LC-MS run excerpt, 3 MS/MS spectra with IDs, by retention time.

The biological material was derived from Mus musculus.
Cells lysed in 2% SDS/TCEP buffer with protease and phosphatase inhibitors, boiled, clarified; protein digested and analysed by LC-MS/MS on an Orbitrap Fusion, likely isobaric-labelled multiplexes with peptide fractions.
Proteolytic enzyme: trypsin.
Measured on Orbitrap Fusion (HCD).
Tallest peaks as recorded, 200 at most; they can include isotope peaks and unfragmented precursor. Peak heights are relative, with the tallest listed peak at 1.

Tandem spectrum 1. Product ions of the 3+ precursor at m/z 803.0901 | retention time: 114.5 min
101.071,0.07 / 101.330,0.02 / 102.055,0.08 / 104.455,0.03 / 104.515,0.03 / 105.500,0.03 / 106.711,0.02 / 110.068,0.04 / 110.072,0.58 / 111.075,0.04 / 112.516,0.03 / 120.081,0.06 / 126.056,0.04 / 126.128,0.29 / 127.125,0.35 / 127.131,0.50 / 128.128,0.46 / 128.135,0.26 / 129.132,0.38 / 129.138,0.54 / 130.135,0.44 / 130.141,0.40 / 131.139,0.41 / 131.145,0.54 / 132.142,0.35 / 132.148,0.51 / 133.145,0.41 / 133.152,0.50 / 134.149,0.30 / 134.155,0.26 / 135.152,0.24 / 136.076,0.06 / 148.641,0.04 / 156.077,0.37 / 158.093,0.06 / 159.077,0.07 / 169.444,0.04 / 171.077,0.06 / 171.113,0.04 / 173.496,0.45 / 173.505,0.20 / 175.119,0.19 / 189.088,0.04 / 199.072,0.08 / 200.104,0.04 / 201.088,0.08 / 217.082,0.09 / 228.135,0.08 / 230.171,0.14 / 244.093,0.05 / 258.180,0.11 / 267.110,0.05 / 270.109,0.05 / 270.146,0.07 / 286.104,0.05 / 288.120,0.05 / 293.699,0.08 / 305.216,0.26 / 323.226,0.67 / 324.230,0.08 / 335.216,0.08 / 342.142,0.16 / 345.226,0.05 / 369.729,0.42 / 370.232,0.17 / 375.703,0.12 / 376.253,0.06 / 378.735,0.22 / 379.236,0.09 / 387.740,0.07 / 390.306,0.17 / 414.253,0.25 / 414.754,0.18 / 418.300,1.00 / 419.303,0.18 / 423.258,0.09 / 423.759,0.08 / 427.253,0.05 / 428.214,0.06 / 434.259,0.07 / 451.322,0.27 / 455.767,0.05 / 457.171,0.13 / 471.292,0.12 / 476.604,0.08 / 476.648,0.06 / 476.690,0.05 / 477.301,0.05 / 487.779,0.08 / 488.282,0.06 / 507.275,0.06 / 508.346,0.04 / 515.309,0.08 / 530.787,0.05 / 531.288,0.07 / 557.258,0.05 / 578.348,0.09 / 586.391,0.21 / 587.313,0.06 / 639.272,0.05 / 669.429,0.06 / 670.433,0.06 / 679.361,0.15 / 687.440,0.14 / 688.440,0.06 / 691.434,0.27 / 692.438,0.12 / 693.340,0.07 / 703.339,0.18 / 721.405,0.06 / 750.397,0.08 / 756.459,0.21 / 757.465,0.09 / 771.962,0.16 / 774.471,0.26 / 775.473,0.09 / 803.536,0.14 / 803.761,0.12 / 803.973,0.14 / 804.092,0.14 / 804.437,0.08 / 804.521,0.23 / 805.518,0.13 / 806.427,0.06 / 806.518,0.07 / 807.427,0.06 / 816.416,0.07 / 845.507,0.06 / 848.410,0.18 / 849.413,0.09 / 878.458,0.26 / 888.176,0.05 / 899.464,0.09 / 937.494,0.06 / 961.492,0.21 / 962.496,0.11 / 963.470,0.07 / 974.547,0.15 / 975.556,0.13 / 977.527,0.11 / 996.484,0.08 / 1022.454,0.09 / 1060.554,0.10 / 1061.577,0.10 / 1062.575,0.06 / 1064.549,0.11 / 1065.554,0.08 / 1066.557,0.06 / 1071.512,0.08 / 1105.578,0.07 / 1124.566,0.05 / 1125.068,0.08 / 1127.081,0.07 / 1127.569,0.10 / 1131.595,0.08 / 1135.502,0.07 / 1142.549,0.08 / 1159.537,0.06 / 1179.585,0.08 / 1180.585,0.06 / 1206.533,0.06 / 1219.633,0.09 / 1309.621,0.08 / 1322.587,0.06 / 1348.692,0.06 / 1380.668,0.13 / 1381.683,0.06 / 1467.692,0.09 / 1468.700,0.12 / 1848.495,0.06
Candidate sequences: {"[+304.2071]-ATTLLHSAEDQNTYNVAVR": "90%"}
PTMs: a TMTpro tag on the N-terminus; Matched intensity: 40%; Cleavages seen: 10 of 18; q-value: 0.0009; Neutral mass: 2406.248 Da
Peak labels: 110.07 [immonium H], 131.15 [reporter], 129.14 [reporter], 132.15 [reporter], 127.13 [reporter], 133.15 [reporter], 128.13 [reporter], 130.14 [reporter], 133.15 [reporter], 131.14 [reporter], 130.14 [reporter], 129.13 [reporter], 132.14 [reporter], 127.13 [reporter], 134.15 [reporter], 126.13 [reporter], 691.43 [b4], 128.14 [reporter], 134.16 [reporter], 305.22 [intact tag], 135.15 [reporter], 175.12 [y1], 692.44 [b4 13C], 471.29 [b6(2+)], 1064.55 [y9], 578.35 [b3], 1065.55 [y9 13C], 1179.59 [y10], 102.06 [immonium E], 101.07 [immonium Q], 1180.59 [y10 13C], 136.08 [immonium Y], 376.25 [b1], 1066.56 [y9 13C2], 158.09 [y1-17], 721.41 [y6], 477.30 [b2], 345.23 [y3], 111.08 [immonium H 13C]

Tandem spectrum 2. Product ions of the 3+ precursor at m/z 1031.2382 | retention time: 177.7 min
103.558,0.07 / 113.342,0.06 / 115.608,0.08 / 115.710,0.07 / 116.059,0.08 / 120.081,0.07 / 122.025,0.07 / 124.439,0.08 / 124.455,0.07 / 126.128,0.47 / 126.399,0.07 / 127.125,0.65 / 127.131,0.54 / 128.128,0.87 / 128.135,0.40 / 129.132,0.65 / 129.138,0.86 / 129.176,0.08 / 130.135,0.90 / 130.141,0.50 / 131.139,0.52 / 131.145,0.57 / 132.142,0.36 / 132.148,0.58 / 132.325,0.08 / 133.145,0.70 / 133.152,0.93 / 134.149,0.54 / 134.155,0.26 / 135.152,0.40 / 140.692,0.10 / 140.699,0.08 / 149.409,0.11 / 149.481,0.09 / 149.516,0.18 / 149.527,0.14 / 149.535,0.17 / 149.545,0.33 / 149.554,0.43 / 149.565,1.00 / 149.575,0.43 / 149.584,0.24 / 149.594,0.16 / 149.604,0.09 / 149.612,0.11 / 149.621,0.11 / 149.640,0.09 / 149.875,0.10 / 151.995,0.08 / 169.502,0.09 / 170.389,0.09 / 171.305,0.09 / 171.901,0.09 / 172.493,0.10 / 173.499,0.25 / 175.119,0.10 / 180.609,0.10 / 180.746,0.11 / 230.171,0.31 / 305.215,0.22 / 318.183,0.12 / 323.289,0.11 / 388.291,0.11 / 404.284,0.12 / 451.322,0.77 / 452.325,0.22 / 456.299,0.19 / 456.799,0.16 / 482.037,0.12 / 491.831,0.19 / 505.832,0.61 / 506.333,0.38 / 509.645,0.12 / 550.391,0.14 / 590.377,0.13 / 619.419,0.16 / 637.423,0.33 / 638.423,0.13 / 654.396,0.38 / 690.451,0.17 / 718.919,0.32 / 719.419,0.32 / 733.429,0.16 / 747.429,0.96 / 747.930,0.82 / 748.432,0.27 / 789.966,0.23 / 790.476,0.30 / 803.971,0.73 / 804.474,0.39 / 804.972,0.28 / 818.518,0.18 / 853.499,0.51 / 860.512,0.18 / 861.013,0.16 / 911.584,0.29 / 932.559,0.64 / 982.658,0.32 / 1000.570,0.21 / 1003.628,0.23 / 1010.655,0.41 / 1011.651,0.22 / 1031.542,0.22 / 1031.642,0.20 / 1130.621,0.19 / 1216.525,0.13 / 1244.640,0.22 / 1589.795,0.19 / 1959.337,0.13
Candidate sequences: {"[+304.2071]-K[+304.2071]SSVPAEEGLIQDEFSESVK[+304.2071]": "99%"}
PTMs: a TMTpro tag on the N-terminus, a TMTpro tag on K1 and a TMTpro tag on K20; Matched intensity: 67%; Cleavages seen: 13 of 19; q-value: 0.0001; Neutral mass: 3090.693 Da
Peak labels: 747.43 [b9(2+)], 133.15 [reporter], 130.14 [reporter], 128.13 [reporter], 129.14 [reporter], 747.93 [b9(2+) 13C], 451.32 [y1], 803.97 [b10(2+)], 133.15 [reporter], 129.13 [reporter], 127.13 [reporter], 505.83 [b4(2+)], 132.15 [reporter], 131.15 [reporter], 127.13 [reporter], 134.15 [reporter], 131.14 [reporter], 853.50 [y5], 130.14 [reporter], 126.13 [reporter], 1010.66 [b4], 128.14 [reporter], 135.15 [reporter], 804.47 [b10(2+) 13C], 654.40 [b7(2+)], 506.33 [b4(2+) 13C], 132.14 [reporter], 637.42 [y3], 718.92 [b8(2+)], 719.42 [b8(2+) 13C], 982.66 [a4], 911.58 [b3], 804.97 [b10(2+) 13C2], 748.43 [b9(2+) 13C2], 134.16 [reporter], 1011.65 [b4 13C], 1244.64 [y8], 305.22 [intact tag], 452.33 [y1 13C], 1000.57 [y6], 456.30 [b3(2+)], 860.51 [b11(2+)], 456.80 [b3(2+) 13C], 861.01 [b11(2+) 13C], 550.39 [y2], 638.42 [y3 13C], 120.08 [immonium F]

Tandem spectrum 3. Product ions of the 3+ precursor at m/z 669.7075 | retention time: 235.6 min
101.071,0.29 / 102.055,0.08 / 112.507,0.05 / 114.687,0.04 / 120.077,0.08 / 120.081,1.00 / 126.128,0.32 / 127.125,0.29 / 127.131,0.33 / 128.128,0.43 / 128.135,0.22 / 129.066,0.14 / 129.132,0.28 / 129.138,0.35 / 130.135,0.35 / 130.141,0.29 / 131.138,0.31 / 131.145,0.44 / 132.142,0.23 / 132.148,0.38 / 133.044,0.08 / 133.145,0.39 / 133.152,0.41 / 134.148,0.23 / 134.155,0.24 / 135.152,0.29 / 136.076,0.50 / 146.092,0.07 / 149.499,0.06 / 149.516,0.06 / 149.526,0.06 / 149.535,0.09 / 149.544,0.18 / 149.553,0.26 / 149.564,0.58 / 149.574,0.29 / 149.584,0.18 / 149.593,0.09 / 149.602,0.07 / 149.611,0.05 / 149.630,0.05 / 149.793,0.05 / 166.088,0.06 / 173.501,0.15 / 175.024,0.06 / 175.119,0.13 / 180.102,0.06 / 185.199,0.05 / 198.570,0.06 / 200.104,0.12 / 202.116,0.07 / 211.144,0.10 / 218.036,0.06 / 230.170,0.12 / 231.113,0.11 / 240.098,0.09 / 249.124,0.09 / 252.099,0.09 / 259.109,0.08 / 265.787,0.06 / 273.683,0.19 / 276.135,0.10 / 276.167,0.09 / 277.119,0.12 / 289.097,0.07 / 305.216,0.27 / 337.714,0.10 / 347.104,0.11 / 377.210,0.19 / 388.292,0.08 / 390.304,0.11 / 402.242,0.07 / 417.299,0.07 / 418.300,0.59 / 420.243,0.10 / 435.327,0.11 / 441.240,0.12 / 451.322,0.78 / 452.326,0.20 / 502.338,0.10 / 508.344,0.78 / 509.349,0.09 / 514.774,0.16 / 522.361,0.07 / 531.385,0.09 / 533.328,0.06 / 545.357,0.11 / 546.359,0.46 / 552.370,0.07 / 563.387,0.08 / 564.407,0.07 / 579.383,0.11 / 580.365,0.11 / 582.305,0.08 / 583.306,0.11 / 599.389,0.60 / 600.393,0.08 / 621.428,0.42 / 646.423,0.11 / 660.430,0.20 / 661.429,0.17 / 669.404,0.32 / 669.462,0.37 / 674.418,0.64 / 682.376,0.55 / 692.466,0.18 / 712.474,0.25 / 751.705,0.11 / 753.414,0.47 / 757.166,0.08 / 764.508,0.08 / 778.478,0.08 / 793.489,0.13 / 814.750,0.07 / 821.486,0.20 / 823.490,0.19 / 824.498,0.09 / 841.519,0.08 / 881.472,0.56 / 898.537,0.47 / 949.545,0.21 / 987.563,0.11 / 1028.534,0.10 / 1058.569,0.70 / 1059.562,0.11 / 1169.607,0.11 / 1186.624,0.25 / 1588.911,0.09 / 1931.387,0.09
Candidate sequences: {"[+304.2071]-LQQFQC[+57.0215]GELPLLTR": "99%"}
PTMs: a TMTpro tag on the N-terminus and carbamidomethylation on C6; Matched intensity: 50%; Cleavages seen: 12 of 13; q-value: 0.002; Neutral mass: 2006.101 Da
Peak labels: 120.08 [immonium F], 1058.57 [y9], 674.42 [b3], 599.39 [y5], 418.30 [b1], 898.54 [y8], 546.36 [b2], 131.15 [reporter], 128.13 [reporter], 133.15 [reporter], 133.15 [reporter], 132.15 [reporter], 130.14 [reporter], 129.14 [reporter], 127.13 [reporter], 126.13 [reporter], 131.14 [reporter], 135.15 [reporter], 127.13 [reporter], 130.14 [reporter], 101.07 [immonium Q], 129.13 [reporter], 305.22 [intact tag], 712.47 [y6], 1186.62 [y10], 134.16 [reporter], 134.15 [reporter], 132.14 [reporter], 128.14 [reporter], 949.55 [b5], 821.49 [b4], 793.49 [a4], 175.12 [y1], 646.42 [a3], 1169.61 [y10-17], 390.30 [a1], 347.10 [internal C[+57.0215]GE], 502.34 [y4], 276.17 [y2], 133.04 [immonium C(cam)], 102.06 [immonium E], 600.39 [y5 13C], 841.52 [y7]